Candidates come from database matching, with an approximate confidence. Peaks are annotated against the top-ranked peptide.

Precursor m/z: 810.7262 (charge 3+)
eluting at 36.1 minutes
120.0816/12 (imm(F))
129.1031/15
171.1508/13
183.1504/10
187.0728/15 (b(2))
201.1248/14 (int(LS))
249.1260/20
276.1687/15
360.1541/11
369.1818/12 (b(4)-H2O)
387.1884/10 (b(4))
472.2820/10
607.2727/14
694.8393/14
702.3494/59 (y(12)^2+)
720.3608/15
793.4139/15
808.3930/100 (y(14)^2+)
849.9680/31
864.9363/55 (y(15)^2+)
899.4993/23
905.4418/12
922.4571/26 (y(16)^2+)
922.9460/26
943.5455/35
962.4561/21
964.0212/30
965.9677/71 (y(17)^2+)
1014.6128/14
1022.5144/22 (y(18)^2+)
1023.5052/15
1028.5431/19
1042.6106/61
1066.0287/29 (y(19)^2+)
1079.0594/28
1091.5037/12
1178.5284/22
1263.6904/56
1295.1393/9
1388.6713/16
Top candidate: GELSLSDLPDFPAAEVEEEARR, 90%
Mods: none
Chemical formula: C104H164N28O39
Calculated mass: 2429.1710 Da
Precursor mass error: -5.9 ppm
Matched intensity: 42%
Backbone bonds with an ion: 8 of 21
Protein match: D-lysine 5,6-aminomutase alpha subunit (DEACI_2074, A0A8S0W384)
Protein positions: 106-127
Taxon: Acididesulfobacillus acetoxydans
Order not fixed by the main ion series: G1-E2, P9-D10, F11-R22
Probably mixed in: VLVRVDFNVPLSEGGQITDDTR, 3+, precursor 810.77. Ions: 276.1687: y(2) | 607.2727: y(5) | 720.3608: y(6) | 905.4418: y(8) | 943.5455: b(8) | 962.4561: y(9) | 1042.6106: b(9) | 1091.5037: y(10) | 1388.6713: y(13)

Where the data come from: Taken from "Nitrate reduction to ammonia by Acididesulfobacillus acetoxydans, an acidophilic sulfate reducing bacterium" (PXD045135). Sample: Acididesulfobacillus acetoxydans. Conditions of this sample: strain: DSM 29876; material: cells; medium: anoxic basal medium with glycerol and yeast extract; time: mid-exponential phase; treatment: nitrate as electron acceptor (20 mM nitrate). Digestion protease: trypsin. Which instrument and fragmentation? Orbitrap Exploris 480 and HCD.